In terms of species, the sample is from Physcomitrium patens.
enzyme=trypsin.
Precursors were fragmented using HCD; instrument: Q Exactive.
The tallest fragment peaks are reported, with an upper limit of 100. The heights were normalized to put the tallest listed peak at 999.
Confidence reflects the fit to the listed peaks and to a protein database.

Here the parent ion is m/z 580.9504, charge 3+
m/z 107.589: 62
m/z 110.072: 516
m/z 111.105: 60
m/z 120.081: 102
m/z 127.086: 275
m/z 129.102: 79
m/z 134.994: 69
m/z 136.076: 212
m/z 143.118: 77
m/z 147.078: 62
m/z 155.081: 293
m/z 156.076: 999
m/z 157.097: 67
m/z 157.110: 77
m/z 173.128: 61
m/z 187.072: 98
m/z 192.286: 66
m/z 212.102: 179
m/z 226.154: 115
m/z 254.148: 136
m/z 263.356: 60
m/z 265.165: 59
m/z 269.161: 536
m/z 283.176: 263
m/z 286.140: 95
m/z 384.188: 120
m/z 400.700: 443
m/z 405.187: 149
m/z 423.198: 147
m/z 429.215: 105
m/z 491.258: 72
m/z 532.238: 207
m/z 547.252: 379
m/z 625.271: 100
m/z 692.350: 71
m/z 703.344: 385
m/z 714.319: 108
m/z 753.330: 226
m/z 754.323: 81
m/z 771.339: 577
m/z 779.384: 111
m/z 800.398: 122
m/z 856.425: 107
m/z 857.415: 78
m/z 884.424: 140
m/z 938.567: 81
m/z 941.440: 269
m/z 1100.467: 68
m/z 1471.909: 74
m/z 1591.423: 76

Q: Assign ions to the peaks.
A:
156.076: y1
771.339: b8
269.161: y2
110.072: imm. H
400.700: y7 2+
703.344: y6
547.252: y4
155.081: internal GP
127.086: internal GP-CO
941.440: b10
753.330: b8-H2O
136.076: imm. Y
532.238: internal PGVYD
212.102: b4 2+
405.187: b4-H2O
423.198: b4
884.424: b9
254.148: internal PGV
800.398: y7
384.188: y3
714.319: b7
429.215: y8 2+
625.271: b6-H2O
187.072: b2
286.140: b3
129.102: internal GV-CO
857.415: y8
157.097: internal GV

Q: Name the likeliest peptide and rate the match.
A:
  EGVHYGAGIGPGVYDIH (99%)